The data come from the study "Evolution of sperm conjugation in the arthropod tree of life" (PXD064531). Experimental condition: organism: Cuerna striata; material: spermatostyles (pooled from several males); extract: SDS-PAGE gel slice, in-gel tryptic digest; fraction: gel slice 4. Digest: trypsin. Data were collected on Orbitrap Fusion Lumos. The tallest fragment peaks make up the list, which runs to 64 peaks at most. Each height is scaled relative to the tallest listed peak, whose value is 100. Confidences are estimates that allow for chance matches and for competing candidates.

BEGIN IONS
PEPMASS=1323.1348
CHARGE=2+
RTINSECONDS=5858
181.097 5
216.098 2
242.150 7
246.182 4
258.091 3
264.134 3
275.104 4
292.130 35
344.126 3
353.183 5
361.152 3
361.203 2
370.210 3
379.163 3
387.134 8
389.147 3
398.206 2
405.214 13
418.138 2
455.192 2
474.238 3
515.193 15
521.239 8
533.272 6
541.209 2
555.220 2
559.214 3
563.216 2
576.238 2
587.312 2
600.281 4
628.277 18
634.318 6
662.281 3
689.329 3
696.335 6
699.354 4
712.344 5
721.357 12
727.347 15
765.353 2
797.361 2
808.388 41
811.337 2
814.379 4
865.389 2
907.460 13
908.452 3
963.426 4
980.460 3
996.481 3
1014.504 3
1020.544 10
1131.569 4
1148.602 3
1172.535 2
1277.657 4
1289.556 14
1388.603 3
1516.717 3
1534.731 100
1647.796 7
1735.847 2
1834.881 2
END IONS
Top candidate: YQLQYNTSIPC(cam)EQLVSSLC(cam)DVK
Reliability: 99%
Not ruled out: n/a
Modifications: carbamidomethylation on C11 and carbamidomethylation on C19; Explained intensity: 78%; Cleavages seen: 15 of 21; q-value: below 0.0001; Source protein: Proteasome subunit alpha type (g.11720, A0A1B6GUW9); Precursor neutral mass: 2644.255 Da; Order not shown by the fragments: Y1-Q2, N6-S8, P10-C11, C19-D20, V21-K22
Assigned peaks:
246.182: y2
521.239: y4
634.318: y5
721.357: y6
808.388: y7
907.460: y8
1020.544: y9
1148.602: y10
1277.657: y11
1534.731: y13
1647.796: y14
292.130: b2
405.214: b3
533.272: b4
696.335: b5
1131.569: y10-NH3
1516.717: y13-H2O
275.104: b2-NH3
980.460: b8-H2O
264.134: a2
216.098: int NT
242.150: int QL
258.091: int PC(cam)
361.152: int SLC(cam)
370.210: int QLQ
379.163: int YNT
387.134: int PC(cam)E
389.147: int LC(cam)D
418.138: int C(cam)EQ
515.193: int PC(cam)EQ
628.277: int PC(cam)EQL
727.347: int PC(cam)EQLV